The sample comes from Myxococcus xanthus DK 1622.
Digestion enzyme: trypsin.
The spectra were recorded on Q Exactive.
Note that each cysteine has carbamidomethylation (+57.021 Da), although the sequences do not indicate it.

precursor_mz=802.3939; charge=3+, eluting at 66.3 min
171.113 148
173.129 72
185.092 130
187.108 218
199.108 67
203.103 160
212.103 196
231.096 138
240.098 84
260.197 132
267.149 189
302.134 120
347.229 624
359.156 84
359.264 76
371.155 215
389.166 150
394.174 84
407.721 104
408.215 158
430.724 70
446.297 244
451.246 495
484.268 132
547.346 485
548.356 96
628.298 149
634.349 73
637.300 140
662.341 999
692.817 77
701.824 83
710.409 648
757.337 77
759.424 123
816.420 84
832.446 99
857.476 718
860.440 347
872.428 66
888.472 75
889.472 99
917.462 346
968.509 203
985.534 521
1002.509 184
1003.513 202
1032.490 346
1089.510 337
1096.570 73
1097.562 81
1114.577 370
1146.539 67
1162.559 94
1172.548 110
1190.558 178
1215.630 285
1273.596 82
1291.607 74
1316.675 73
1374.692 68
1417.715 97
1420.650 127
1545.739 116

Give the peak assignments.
{"260.197": "y2 +IK", "347.229": "y3 +S", "446.297": "y4 +V", "547.346": "y5 +T", "710.409": "y6 +Y", "857.476": "y7 +F", "985.534": "y8 +Q", "1114.577": "y9 +E", "1215.630": "y10 +T", "1316.675": "y11 +T", "1545.739": "y14 +GDG", "872.428": "y16(2+) +PT", "451.246": "b3 +FFR", "662.341": "b5 +PN", "860.440": "b7 +PT", "430.724": "b7(2+)", "917.462": "b8 +G", "1032.490": "b9 +D", "1089.510": "b10 +G", "1190.558": "b11 +T", "1291.607": "b12 +T", "1420.650": "b13 +E", "968.509": "y8-NH3", "484.268": "y8-H2O(2+)", "1096.570": "y9-H2O", "1172.548": "b11-H2O", "1273.596": "b12-H2O", "637.300": "b12-H2O(2+)", "701.824": "b13-H2O(2+)", "267.149": "a2", "634.349": "a5", "832.446": "a7", "889.472": "a8", "1162.559": "a11", "171.113": "int PT-CO", "185.092": "int TT-H2O", "199.108": "int PT", "203.103": "int TT", "212.103": "int PN", "231.096": "int TE", "359.156": "int TEQ", "371.155": "int PTGD"}

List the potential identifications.
  FFRPNPTGDGTTEQFYTVSIK - 99%
Likely also present: SVSDVLNEGDEVLVK/2 at m/z 801.92, with b2 187.108, y3 359.264, b4 389.166, y7 759.424, y8 888.472, y9 1002.509